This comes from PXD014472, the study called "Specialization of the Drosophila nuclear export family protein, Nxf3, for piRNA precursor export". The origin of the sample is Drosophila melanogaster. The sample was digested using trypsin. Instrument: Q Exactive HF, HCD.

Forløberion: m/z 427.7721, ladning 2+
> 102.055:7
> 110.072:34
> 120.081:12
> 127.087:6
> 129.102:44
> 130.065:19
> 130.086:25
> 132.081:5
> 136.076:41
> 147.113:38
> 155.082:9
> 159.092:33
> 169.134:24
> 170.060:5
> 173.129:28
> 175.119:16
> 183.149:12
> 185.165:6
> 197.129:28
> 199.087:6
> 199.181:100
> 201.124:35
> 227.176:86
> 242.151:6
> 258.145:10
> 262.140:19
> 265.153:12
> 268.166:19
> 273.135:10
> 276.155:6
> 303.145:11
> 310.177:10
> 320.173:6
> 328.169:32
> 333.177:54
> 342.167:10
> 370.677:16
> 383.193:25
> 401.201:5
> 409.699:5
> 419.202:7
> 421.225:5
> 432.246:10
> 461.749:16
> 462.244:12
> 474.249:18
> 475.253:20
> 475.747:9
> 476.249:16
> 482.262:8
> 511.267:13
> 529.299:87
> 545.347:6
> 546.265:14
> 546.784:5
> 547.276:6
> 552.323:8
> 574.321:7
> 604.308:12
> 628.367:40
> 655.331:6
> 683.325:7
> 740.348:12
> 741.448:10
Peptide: ILVPVADK
Confidence in the match: confident
Formula: C40H71N9O11
Theoretical neutral mass: 853.5273 Da
Share of listed intensity explained: 46%
Bond coverage: 7 of 7
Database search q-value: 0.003
Protein: SD03319p (Stoml2, Q8T3K9)
Position in protein: 73-80
Taxon: Drosophila melanogaster
Specificity: one end was not made by the enzyme
Order not fixed by the main ion series: none
Fragment annotation:
> 102.055:7 (?)
> 110.072:34 (?)
> 120.081:12 (?)
> 127.087:6 (?)
> 129.102:44 (y1-H2O)
> 130.065:19 (?)
> 130.086:25 (y1-NH3)
> 132.081:5 (?)
> 136.076:41 (?)
> 147.113:38 (y1)
> 155.082:9 (?)
> 159.092:33 (?)
> 169.134:24 (?)
> 170.060:5 (?)
> 173.129:28 (?)
> 175.119:16 (?)
> 183.149:12 (?)
> 185.165:6 (?)
> 197.129:28 (?)
> 199.087:6 (?)
> 199.181:100 (a2)
> 201.124:35 (?)
> 227.176:86 (b2)
> 242.151:6 (?)
> 258.145:10 (?)
> 262.140:19 (y2)
> 265.153:12 (y5²⁺)
> 268.166:19 (internal PVA)
> 273.135:10 (?)
> 276.155:6 (?)
> 303.145:11 (?)
> 310.177:10 (?)
> 320.173:6 (?)
> 328.169:32 (?)
> 333.177:54 (y3)
> 342.167:10 (?)
> 370.677:16 (?)
> 383.193:25 (internal PVAD)
> 401.201:5 (?)
> 409.699:5 (?)
> 419.202:7 (?)
> 421.225:5 (?)
> 432.246:10 (y4)
> 461.749:16 (?)
> 462.244:12 (?)
> 474.249:18 (?)
> 475.253:20 (?)
> 475.747:9 (?)
> 476.249:16 (?)
> 482.262:8 (?)
> 511.267:13 (?)
> 529.299:87 (y5)
> 545.347:6 (?)
> 546.265:14 (?)
> 546.784:5 (?)
> 547.276:6 (?)
> 552.323:8 (?)
> 574.321:7 (?)
> 604.308:12 (?)
> 628.367:40 (y6)
> 655.331:6 (?)
> 683.325:7 (?)
> 740.348:12 (?)
> 741.448:10 (y7)